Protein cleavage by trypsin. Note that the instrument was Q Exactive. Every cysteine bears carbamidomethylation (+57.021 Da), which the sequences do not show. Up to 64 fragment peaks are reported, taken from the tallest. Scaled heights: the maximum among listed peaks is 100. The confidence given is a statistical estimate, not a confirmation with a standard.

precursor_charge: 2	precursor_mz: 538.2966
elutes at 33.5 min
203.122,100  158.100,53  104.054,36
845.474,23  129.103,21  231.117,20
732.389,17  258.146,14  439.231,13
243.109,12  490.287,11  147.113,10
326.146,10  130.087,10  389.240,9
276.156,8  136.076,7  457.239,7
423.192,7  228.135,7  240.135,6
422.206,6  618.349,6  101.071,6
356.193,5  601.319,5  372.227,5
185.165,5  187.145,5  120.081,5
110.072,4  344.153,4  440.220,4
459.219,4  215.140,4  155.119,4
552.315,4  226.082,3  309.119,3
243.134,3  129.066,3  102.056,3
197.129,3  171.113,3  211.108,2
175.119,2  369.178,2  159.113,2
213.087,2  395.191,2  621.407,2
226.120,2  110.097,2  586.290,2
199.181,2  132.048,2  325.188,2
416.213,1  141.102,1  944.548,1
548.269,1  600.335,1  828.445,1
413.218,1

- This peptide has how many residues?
  The peptide has 9 residues.

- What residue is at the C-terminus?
  K, lysine.

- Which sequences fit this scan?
  - MVLNQTIEK, confident

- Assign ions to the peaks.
  147.113 y(1); 276.156 y(2); 389.240 y(3); 490.287 y(4); 618.349 y(5); 732.389 y(6); 845.474 y(7); 944.548 y(8); 231.117 b(2); 129.103 y(1)-H2O; 130.087 y(1)-NH3; 258.146 y(2)-H2O; 600.335 y(5)-H2O; 601.319 y(5)-NH3; 828.445 y(7)-NH3; 203.122 a(2); 187.145 internal TI-CO; 197.129 internal TI-H2O; 215.140 internal TI; 228.135 internal LN; 243.109 internal NQ; 243.134 internal IE; 356.193 internal LNQ; 457.239 internal LNQT; 101.071 immonium Q; 102.056 immonium E; 104.054 immonium M

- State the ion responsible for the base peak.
  The ion observed at m/z 203.122 is a(2). It represents the first 2 residues (MV), charge 1+, minus CO.

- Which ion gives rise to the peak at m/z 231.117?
  m/z 231.117 is identified as b(2), representing the first 2 residues (MV), charge 1+.

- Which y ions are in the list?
  y1, y2, y3, y4, y5, y6, y7 and y8.

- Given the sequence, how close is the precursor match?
  The calculated value is m/z 538.2944, and the resulting error is +4.0 ppm.